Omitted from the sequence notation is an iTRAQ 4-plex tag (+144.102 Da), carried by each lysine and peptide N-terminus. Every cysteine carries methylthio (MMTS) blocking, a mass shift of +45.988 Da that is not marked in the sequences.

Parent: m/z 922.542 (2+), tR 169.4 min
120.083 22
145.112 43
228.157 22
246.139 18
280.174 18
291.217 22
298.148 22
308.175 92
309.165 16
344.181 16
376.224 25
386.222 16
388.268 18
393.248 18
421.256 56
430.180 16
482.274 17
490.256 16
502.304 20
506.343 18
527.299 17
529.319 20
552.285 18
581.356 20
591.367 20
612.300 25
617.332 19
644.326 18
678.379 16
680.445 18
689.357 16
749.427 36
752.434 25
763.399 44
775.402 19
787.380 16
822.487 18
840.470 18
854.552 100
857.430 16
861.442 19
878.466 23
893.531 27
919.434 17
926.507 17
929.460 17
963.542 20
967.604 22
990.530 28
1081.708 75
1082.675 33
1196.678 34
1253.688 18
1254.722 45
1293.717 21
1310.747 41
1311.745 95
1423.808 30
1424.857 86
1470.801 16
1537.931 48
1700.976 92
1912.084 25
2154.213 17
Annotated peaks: 854.55 [y8] | 1196.68 [y11] | 1310.75 [y13] | 1423.81 [y14] | 308.18 [b1] | 421.26 [b2] | 591.37 [b4] | 763.40 [b6] | 990.53 [b8] | 1293.72 [y13-NH3] | 1253.69 [b11-H2O] | 280.17 [a1] | 506.34 [a3]
Shortlist:
* YILGGDNLPLAAILTR: 0.90
Formula: C82[13C]3H142N21[15N]O23
Calculated mass: 1843.0689 Da
Bond coverage: 7 of 15
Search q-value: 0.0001
Observed mass: 1843.069 Da
Residues the ladder does not order: N7-L8, P9-R16

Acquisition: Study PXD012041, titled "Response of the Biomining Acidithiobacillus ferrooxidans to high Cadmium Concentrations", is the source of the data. Organism of origin: Acidithiobacillus ferrooxidans ATCC 53993. Experimental condition: strain: ATCC 53993; material: cells; itraq mix: control (114), adapted to 100 mM CdSO4 (115), 60 min shock in 75 mM CdSO4 (116). Proteins were cut into peptides with trypsin. Note that the instrument was TripleTOF 5600.